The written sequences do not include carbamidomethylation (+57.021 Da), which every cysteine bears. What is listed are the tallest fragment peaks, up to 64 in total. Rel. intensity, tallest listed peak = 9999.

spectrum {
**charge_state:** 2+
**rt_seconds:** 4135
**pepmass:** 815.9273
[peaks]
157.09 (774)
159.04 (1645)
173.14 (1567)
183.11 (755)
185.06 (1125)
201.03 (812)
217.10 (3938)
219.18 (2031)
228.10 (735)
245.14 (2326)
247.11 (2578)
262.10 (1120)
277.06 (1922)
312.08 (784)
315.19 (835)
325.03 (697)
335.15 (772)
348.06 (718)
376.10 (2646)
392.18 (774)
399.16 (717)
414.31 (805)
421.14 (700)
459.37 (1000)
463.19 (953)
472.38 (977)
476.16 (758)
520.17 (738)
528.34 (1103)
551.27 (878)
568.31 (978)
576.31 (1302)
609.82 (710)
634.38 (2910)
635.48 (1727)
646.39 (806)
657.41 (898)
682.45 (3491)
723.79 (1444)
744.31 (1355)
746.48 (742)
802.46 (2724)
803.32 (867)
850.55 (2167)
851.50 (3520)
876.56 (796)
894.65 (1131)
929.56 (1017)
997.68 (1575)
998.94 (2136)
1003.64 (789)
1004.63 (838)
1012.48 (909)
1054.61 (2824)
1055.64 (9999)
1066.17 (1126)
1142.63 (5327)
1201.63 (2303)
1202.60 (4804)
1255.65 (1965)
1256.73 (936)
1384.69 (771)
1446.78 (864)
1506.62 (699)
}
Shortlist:
- VFEISPFEPWITR(+10.01) (confidence 0.99)
Modifications: a heavy SILAC label on R13; Chemical formula: C73[13C]6H113N13[15N]4O20; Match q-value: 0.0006; Order not fixed by the main ion series: V1-F2, P6-E8, P9-W10, I11-T12
Fragment ions: Imm-W 159.04; y1 185.06; a2 219.18; b2 247.11; a3 348.06; b3 376.10; y3 399.16; y8++ 528.34; y4-NH3 568.31; b5 576.31; y5 682.45; b7-H2O 802.46; b7-H2O 13C 803.32; y8 1055.64; y9 1142.63; y10 1255.65; y10 13C 1256.73; y11 1384.69; b12 1446.78

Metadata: Sample from Homo sapiens. The digest was prepared with trypsin. MS2 spectra: HCD, acquired on Orbitrap Ascend. The fragment scans are low resolution (about ±0.5 m/z).